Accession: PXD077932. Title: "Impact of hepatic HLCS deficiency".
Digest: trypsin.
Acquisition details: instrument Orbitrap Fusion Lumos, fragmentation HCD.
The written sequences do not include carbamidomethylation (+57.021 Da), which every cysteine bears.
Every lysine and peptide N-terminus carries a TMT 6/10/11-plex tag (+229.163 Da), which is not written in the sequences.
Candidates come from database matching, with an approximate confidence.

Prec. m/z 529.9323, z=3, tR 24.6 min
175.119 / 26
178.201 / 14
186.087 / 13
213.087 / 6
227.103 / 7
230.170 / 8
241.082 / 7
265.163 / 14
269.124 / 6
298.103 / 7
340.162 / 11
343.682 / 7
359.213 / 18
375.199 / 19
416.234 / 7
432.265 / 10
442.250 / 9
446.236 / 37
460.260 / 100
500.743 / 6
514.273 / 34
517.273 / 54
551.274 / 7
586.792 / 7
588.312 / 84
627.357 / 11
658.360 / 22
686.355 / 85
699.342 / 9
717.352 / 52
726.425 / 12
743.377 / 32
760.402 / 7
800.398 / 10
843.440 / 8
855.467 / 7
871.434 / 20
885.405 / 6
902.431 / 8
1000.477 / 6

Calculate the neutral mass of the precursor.
By the relation M = (m/z − 1.00728) × 3, M is 1586.775 Da.

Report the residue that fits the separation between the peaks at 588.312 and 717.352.
Subtraction gives 129.040, which matches the residue mass of glutamate (E) (129.043).

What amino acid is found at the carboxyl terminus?
Arginine, R.

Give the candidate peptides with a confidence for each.
ETPEGQEAAAAER, probability 99%

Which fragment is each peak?
175.119,y1
186.087,int GQ
227.103,int PE
230.170,intact tag
359.213,b1
375.199,y3
432.265,a2
442.250,b2-H2O
446.236,y4
460.260,b2
517.273,y5
588.312,y6
658.360,a4
686.355,b4
699.342,y7-H2O
717.352,y7
743.377,b5
843.440,a6
871.434,b6
885.405,y9-NH3
902.431,y9
1000.477,b7

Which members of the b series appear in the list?
b1, b2, b4, b5, b6 and b7.

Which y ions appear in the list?
y1, y3, y4, y5, y6, y7 and y9.

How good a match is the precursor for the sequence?
Taking 529.9319 as the calculated m/z, the error equals +0.7 ppm.

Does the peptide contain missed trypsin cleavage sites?
It has none.